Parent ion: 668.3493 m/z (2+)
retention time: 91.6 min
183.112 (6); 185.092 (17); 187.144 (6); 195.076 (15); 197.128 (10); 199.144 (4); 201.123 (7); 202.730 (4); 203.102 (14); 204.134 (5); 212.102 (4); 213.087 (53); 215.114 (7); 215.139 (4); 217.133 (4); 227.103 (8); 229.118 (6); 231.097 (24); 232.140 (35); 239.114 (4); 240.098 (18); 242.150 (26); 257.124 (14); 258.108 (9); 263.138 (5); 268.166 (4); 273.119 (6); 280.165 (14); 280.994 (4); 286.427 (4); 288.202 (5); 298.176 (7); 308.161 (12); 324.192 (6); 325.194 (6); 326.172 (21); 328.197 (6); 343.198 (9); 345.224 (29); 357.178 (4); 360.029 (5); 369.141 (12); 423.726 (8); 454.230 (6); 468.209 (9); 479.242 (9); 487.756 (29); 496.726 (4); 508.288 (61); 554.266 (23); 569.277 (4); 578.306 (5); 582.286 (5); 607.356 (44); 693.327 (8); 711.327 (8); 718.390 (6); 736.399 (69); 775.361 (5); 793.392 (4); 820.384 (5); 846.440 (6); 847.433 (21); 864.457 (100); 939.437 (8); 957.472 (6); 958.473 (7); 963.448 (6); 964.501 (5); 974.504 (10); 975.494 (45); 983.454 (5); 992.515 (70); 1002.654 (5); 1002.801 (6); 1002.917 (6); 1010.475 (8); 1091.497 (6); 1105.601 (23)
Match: ETIQQEVYLGR
Conf.: very high, 99%
Close rivals: n/a
Modifications: none | Molecular formula: C58H94N16O20 | Calculated monoisotopic mass: 1334.6830 Da | Error: +0.8 ppm | Bond coverage: 8 of 10 | Taxon: Chlorobaculum tepidum | Precursor neutral mass: 1334.684 Da
Peak assignments: 187.144: int(TI-CO), 197.128: int(TI-H2O), 201.123: int(EV-CO), 203.102: a2, 213.087: b2-H2O, 215.114: y2-NH3, 215.139: int(TI), 229.118: int(EV), 231.097: b2, 232.140: y2, 240.098: int(QE-H2O), 242.150: int(IQ), 257.124: int(QQ), 258.108: int(QE), 263.138: int(VY), 326.172: b3-H2O, 328.197: y3-NH3, 343.198: int(TIQ), 345.224: y3, 357.178: int(QEV), 423.726: y7-H2O++, 454.230: b4-H2O, 487.756: y8-H2O++, 508.288: y4, 582.286: b5-H2O, 607.356: y5, 711.327: b6-H2O, 718.390: y6-H2O, 736.399: y6, 846.440: y7-H2O, 847.433: y7-NH3, 864.457: y7, 974.504: y8-H2O, 975.494: y8-NH3, 992.515: y8, 1105.601: y9

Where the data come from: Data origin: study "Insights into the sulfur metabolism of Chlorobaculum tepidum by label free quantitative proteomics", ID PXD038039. Origin (species): Chlorobaculum tepidum TLS. The sample: material: whole cell lysate; time: 40 hours post incubation. Cleavage enzyme: trypsin. Which fragmentation method? HCD.